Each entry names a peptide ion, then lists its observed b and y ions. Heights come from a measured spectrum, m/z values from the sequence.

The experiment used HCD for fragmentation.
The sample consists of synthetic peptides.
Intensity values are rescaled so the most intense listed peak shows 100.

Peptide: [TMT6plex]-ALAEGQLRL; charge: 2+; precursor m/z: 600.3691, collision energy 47
(132.102,11%) (y_1)
(288.203,22%) (y_2)
(301.207,89%) (b_1)
(401.287,9%) (y_3)
(414.291,78%) (b_2)
(485.328,100%) (b_3)
(529.346,4%) (y_4)
(534.822,5%) (b_8^2+)
(586.367,47%) (y_5)
(614.371,69%) (b_4)
(671.393,50%) (b_5)
(715.410,7%) (y_6)
(786.447,25%) (y_7)
(799.451,31%) (b_6)
(899.531,9%) (y_8)

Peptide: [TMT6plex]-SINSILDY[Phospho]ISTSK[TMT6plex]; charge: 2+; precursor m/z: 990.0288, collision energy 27
(317.202,9%) (b_1)
(376.276,34%) (y_1)
(430.286,21%) (b_2)
(463.308,20%) (y_2)
(544.329,29%) (b_3)
(564.355,15%) (y_3)
(631.361,13%) (b_4)
(651.387,39%) (y_4)
(744.445,50%) (b_5)
(764.472,14%) (y_5)
(857.529,24%) (b_6)
(972.556,100%) (b_7)
(1007.501,64%) (y_6)
(1122.528,24%) (y_7)
(1235.612,44%) (y_8)
(1328.670,13%) (b_9)
(1435.728,11%) (y_10)
(1549.771,13%) (y_11)

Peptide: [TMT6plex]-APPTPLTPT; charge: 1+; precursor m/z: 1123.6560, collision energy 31
(217.118,7%) (y_2)
(301.207,28%) (b_1)
(318.166,5%) (y_3)
(398.260,12%) (b_2)
(528.303,12%) (y_5)
(596.361,34%) (b_4)
(629.350,1%) (y_6)
(726.403,2%) (y_7)
(806.497,12%) (b_6)
(823.456,100%) (y_8)
(907.545,19%) (b_7)

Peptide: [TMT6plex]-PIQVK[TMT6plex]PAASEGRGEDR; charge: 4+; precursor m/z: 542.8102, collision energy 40
(175.119,100%) (y_1)
(290.146,34%) (y_2)
(327.223,1%) (b_1)
(345.170,66%) (y_6^2+)
(419.188,2%) (y_3)
(440.307,28%) (b_2)
(476.210,18%) (y_4)
(488.726,2%) (y_9^2+)
(501.269,2%) (y_12^3+)
(512.850,54%) (b_5^2+)
(524.244,2%) (y_10^2+)
(534.292,5%) (y_13^3+)
(568.366,34%) (b_3)
(572.771,26%) (y_11^2+)
(576.978,6%) (y_14^3+)
(596.895,13%) (b_7^2+)
(614.673,4%) (y_15^3+)
(627.032,8%) (b_14^3+)
(665.374,34%) (b_15^3+)
(667.434,14%) (b_4)
(675.929,10%) (b_9^2+)
(740.450,13%) (b_10^2+)
(751.400,6%) (y_12^2+)
(800.934,4%) (y_13^2+)
(864.963,4%) (y_14^2+)
(921.505,7%) (y_15^2+)
(1144.534,6%) (y_11)